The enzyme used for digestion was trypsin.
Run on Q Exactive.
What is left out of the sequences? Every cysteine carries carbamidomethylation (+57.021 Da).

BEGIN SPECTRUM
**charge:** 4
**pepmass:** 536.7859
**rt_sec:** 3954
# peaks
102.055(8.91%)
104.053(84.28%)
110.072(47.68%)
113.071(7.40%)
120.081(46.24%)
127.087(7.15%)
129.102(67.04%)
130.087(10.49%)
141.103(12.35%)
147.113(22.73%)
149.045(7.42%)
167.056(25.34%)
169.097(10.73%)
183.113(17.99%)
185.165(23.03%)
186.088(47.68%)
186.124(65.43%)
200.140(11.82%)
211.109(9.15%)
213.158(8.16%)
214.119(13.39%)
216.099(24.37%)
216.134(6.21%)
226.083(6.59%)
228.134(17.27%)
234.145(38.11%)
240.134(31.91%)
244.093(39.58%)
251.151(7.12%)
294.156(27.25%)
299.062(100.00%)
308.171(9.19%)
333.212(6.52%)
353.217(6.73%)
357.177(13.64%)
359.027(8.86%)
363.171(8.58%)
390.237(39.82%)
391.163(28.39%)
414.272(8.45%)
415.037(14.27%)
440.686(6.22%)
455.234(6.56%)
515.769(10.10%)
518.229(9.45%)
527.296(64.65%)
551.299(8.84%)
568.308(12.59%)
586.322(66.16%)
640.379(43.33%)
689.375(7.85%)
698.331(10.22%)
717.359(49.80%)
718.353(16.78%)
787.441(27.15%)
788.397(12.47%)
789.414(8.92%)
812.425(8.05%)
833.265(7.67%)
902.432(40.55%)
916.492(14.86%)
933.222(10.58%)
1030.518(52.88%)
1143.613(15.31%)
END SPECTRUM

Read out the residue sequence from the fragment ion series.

The neutral mass is 2143.114 Da for the 4+ precursor at m/z 536.7859.

Reading the y ions from the C-terminus, with water plus a proton (19.018) as the start:
y1 147.113: +128.095 = K
y2 234.145: +87.032 = S
y3 333.212: +99.067 = V
y4 390.237: +57.025 = G
y5 527.296: +137.059 = H
y6 640.379: +113.083 = L/I
y7 787.441: +147.062 = F
y8 916.492: +129.051 = E
y9 1030.518: +114.026 = N
y10 1143.613: +113.095 = L/I
The last y ion falls 1000.51 short of MH+, which corresponds to an unassigned stretch

b ladder, read from the N-terminal end, beginning with a proton (1.007):
b2 200.140: +199.133 = possibly A + K (order not shown)
b4 414.272: +214.132 = possibly L/I + T (order not shown)
b6 586.322: +172.050 = possibly D + G (order not shown)
b7 717.359: +131.037 = M
b8 788.397: +71.038 = A
b9 902.432: +114.035 = N

From b 902.432, y 1143.613 and the neutral mass: 99.08 = V

Combined: (199.133 Da)(214.132 Da)(172.050 Da)MANVLNEFLHGVSK. These steps give only the mass of each gap. Read L as L or I.

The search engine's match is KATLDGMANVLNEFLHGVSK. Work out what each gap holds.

Gap 199.133 -> KA (199.132)
Gap 214.132 -> TL (214.132)
Gap 172.050 -> DG (172.048)
Whole peptide: calculated 2143.110 Da, measured 2143.114.

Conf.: 0.99
Interpreted peaks: 147.11 = y(1) | 234.15 = y(2) | 333.21 = y(3) | 390.24 = y(4) | 527.30 = y(5) | 640.38 = y(6) | 787.44 = y(7) | 916.49 = y(8) | 1030.52 = y(9) | 515.77 = y(9)++ | 1143.61 = y(10) | 200.14 = b(2) | 414.27 = b(4) | 586.32 = b(6) | 717.36 = b(7) | 788.40 = b(8) | 902.43 = b(9) | 129.10 = y(1)-H2O | 130.09 = y(1)-NH3 | 216.13 = y(2)-H2O | 183.11 = b(2)-NH3 | 568.31 = b(6)-H2O | 185.17 = VL-CO internal | 186.09 = AN internal | 186.12 = NV-CO internal | 213.16 = VL internal | 214.12 = NV internal | 216.10 = NE-CO internal | 226.08 = NE-H2O internal | 228.13 = LN internal | 244.09 = NE internal | 251.15 = LH internal | 294.16 = HGV internal | 308.17 = LHG internal | 357.18 = LNE internal | 391.16 = NEF internal | 102.06 = E immonium | 104.05 = M immonium | 110.07 = H immonium | 120.08 = F immonium